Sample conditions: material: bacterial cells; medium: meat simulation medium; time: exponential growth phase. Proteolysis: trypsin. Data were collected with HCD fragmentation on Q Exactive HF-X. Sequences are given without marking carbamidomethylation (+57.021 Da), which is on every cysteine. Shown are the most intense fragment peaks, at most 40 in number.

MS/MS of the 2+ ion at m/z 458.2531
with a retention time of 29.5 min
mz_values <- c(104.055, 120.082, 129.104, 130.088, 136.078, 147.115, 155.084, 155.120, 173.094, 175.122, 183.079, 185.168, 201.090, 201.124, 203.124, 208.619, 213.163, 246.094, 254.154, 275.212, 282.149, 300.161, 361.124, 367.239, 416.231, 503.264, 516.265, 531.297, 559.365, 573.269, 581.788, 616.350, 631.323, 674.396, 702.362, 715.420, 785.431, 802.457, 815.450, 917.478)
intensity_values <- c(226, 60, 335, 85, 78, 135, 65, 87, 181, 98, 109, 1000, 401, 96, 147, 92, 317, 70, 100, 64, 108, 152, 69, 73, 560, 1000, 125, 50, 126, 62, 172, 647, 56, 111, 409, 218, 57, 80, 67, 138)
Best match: EAVISPGSR
Estimated probability: 99%
Modifications: none
Chemical formula: C38H66N12O14
Matched intensity: 62%
Bond coverage: 5 of 8
Organism: Carnobacterium maltaromaticum
Peak identities: int PG 155.084, a2 173.094, y1 175.122, b2-18 183.079, int VI-28 185.168, b2 201.090, y4^2 208.619, int VI 213.163, b3-18 282.149, b3 300.161, y4 416.231, y5 503.264, y6 616.350, y7 715.420